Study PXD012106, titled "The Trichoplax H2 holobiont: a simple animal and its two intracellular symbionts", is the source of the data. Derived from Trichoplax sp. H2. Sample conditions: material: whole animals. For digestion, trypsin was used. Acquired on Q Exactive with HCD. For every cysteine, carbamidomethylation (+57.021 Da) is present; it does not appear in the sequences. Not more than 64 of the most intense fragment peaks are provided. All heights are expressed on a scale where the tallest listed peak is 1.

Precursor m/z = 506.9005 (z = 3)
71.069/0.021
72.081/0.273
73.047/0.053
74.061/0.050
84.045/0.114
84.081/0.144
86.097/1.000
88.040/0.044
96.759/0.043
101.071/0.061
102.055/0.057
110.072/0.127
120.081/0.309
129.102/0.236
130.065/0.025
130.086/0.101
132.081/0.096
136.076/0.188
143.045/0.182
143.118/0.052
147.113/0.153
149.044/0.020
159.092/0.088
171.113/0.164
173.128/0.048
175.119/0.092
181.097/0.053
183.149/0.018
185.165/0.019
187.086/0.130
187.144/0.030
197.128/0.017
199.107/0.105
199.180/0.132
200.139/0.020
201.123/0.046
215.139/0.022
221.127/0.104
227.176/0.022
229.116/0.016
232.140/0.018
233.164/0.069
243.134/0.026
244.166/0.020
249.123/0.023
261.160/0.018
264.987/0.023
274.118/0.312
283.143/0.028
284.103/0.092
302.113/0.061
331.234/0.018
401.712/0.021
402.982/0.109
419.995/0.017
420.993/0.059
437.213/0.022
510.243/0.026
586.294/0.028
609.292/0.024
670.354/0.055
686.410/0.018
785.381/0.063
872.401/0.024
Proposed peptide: DWPTFSDSHDALK (prob. 99%)
PTMs: none
Calculated monoisotopic mass: 1517.6787 Da
Precursor mass error: +0.7 ppm
Explained intensity: 60%
Cleavages seen: 7 of 12
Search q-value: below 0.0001
Stretches of unproven order: D1-W2, P3-T4, S8-D10, A11-L12
Ion assignments: 86.097 = imm. L/I, 274.118 = a2, 120.081 = imm. F, 129.102 = y1-H2O, 171.113 = PT-CO internal, 147.113 = y1, 84.081 = imm. K-NH3, 110.072 = imm. H, 199.107 = PT internal, 221.127 = TF-CO internal, 130.086 = y1-NH3, 284.103 = b2-H2O, 159.092 = imm. W, 785.381 = y7, 302.113 = b2, 670.354 = y6, 181.097 = PT-H2O internal, 74.061 = y1²⁺, 88.040 = a1, 510.243 = y9²⁺, 872.401 = y8, 609.292 = y11²⁺, 249.123 = TF internal, 437.213 = HDAL internal, 331.234 = y3